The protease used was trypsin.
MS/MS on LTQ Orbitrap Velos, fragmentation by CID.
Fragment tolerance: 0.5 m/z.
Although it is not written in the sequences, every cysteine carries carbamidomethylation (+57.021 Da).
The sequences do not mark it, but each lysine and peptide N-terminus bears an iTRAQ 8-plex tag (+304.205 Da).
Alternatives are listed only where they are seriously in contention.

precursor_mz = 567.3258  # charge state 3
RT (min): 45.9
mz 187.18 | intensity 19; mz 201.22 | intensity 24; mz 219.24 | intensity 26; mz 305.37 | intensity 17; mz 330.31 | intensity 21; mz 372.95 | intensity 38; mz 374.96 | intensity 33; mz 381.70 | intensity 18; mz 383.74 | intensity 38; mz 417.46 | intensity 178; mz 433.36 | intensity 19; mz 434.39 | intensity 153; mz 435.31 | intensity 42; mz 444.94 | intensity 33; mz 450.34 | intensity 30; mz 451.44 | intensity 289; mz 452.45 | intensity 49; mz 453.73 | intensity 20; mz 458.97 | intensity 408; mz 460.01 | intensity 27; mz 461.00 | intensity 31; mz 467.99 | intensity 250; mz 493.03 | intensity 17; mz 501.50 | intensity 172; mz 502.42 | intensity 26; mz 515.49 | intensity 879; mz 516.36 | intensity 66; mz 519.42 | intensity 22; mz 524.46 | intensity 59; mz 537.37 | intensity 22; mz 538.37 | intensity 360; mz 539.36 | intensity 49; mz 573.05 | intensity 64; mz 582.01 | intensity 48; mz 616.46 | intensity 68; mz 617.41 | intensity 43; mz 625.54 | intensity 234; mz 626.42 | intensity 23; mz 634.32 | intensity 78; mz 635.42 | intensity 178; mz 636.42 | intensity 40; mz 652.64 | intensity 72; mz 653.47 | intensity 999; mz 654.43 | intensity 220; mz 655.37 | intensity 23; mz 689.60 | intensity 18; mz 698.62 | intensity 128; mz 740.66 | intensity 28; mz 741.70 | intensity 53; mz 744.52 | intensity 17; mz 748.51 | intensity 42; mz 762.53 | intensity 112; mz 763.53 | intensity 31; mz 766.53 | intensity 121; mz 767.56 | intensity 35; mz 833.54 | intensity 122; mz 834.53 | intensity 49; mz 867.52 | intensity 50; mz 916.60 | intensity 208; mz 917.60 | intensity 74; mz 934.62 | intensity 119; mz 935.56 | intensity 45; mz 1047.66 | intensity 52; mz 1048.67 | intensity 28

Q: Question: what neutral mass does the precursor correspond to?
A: The value is 1698.956 Da, the product of (m/z − 1.00728) and 3.

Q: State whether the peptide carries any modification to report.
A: Negative.

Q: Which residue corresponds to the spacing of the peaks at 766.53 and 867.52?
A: Measured gap 100.99 versus residue mass 101.05: a match to threonine (T).

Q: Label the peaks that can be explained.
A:
451.44  y_1
538.37  y_2
653.47  y_3
766.53  y_4
867.52  y_5
762.53  b_4
833.54  b_5
417.46  b_5²⁺
934.62  b_6
467.99  b_6²⁺
1047.66  b_7
524.46  b_7²⁺
582.01  b_8²⁺
625.54  b_9²⁺
433.36  y_1-H2O
635.42  y_3-H2O
748.51  y_4-H2O
916.60  b_6-H2O
458.97  b_6-H2O²⁺
515.49  b_7-H2O²⁺
519.42  a_2
452.45  y_1 13C
539.36  y_2 13C
654.43  y_3 13C
763.53  b_4 13C
767.56  y_4 13C
834.53  b_5 13C
935.56  b_6 13C

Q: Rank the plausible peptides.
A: ELSQATIDSK
Reliability: 0.99

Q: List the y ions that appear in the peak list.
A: y1, y2, y3, y4 and y5.

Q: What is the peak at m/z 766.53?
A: The peak at m/z 766.53 is the ion y_4, which here means the last 4 residues (IDSK), charge 1+.

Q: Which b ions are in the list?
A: b4, b5, b6, b7, b8 and b9.

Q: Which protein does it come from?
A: Phospholipase A-2-activating protein (Plaa, P54319, Rattus norvegicus), residues 316 to 325.